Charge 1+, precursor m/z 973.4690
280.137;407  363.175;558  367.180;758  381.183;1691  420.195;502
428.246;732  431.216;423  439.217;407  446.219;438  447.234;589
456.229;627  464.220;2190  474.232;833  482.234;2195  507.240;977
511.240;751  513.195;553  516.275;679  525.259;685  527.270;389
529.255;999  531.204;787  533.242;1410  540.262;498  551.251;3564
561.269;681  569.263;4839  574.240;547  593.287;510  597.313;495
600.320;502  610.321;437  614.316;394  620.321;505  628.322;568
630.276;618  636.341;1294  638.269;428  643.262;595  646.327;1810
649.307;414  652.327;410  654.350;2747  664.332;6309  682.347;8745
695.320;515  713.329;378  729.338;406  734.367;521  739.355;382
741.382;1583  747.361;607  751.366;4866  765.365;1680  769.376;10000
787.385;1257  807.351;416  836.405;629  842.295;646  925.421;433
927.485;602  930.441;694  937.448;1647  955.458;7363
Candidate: HAATTSLSW (very strong)
PTMs: none | Molecular formula: C43H64N12O14 | Error: -4.9 ppm | Share of listed intensity explained: 67% | Source protein: Hypoxia-inducible factor 1-alpha (HIF1A, Q16665) | Measured neutral mass: 972.462 Da | Residues the ladder does not order: none
Peak assignments: 280.137: b3, 363.175: b4-H2O, 381.183: b4, 464.220: b5-H2O, 474.232: y4-H2O, 482.234: b5, 551.251: b6-H2O, 569.263: b6, 593.287: y5, 654.350: a7, 664.332: b7-H2O, 682.347: b7, 741.382: a8, 747.361: y7-H2O, 751.366: b8-H2O, 765.365: y7, 769.376: b8, 836.405: y8, 955.458: precursor-H2O

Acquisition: Taxonomy: Homo sapiens. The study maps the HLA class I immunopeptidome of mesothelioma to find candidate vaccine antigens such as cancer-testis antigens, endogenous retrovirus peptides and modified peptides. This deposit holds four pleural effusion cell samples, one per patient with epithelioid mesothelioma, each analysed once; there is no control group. Sample conditions: material: pleural effusion cells; clinical group: epithelioid malignant pleural mesothelioma; extract: HLA class I peptides (W6/32 immunoprecipitation). Which protease was used? None; the peptides were measured undigested. The peptides were measured on Bruker Daltonics timsTOF series.